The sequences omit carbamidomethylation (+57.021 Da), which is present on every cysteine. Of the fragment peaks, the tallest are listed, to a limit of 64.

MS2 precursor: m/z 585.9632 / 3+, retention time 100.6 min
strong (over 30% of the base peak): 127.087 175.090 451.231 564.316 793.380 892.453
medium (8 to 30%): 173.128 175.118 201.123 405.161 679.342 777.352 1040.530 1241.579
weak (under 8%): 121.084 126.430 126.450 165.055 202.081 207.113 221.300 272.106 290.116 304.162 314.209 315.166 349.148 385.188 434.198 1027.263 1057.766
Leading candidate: AMSILNSFVNDIFER [99%]
PTMs: none
Calculated mass: 1754.8662 Da
Error: +0.9 ppm
Cleavages seen: 8 of 14
Annotation: int. SI-CO at 173.128; a_2 at 175.090; y_1 at 175.118; int. SI at 201.123; int. NS at 202.081; b_3-H2O at 272.106; b_3 at 290.116; y_2 at 304.162; int. SIL at 314.209; int. LNS at 315.166; int. NSF at 349.148; b_4-H2O at 385.188; y_3-NH3 at 434.198; y_3 at 451.231; y_4 at 564.316; y_5 at 679.342; y_6 at 793.380; y_7 at 892.453

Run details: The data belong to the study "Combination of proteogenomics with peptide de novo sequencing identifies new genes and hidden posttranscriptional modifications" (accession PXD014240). Biological source: Sordaria macrospora. For digestion, trypsin was used.